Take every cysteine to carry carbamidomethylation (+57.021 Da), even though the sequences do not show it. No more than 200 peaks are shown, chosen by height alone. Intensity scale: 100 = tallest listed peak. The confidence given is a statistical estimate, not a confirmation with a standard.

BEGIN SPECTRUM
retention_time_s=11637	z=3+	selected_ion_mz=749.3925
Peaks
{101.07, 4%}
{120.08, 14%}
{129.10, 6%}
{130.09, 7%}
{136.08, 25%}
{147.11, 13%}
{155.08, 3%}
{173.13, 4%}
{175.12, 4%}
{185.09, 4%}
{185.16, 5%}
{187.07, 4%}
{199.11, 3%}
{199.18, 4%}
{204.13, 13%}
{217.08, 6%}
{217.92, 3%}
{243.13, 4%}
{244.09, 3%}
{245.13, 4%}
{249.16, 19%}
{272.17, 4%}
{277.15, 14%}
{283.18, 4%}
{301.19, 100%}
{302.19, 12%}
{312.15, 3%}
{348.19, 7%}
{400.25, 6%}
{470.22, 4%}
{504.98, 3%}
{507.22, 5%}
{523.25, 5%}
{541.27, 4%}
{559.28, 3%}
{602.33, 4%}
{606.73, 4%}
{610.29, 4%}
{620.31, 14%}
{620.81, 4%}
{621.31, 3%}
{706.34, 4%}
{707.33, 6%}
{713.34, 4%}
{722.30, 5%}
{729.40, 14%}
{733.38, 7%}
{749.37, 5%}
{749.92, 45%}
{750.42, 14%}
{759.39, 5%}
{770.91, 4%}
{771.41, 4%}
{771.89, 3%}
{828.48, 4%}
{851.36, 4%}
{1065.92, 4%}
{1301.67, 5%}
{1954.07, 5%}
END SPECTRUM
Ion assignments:
y1 147.11
y2 204.13
y3 301.19
y4 400.25
y7 729.40
y8 828.48
y15(2+) 770.91
b2 187.07
b6 559.28
b7 706.34
y1-H2O 129.10
y1-NH3 130.09
y3-H2O 283.18
b5-H2O 470.22
b6-H2O 541.27
internal PG 155.08
internal PT 199.11
internal TD 217.08
internal EL 243.13
internal DQ 244.09
internal FP 245.13
immonium Q 101.07
immonium F 120.08
y3+i 302.19
y15(2+)+i 771.41
Putative peptide: ADVTTAFPTLGTDQVSELVPGK (0.90)
Calculated monoisotopic mass: 2245.1478 Da
Share of listed intensity explained: 49%
Source protein: Eukaryotic translation initiation factor 2D (EIF2D, P41214)
Location: 24-45
Organism: Homo sapiens
Observed mass: 2245.156 Da

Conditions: The sample material stems from Homo sapiens. Recorded for this sample: material: colorectal tissue, microdissected cells (FFPE); clinical group: cancer. The peptides result from digestion with trypsin. Dissociation method: HCD.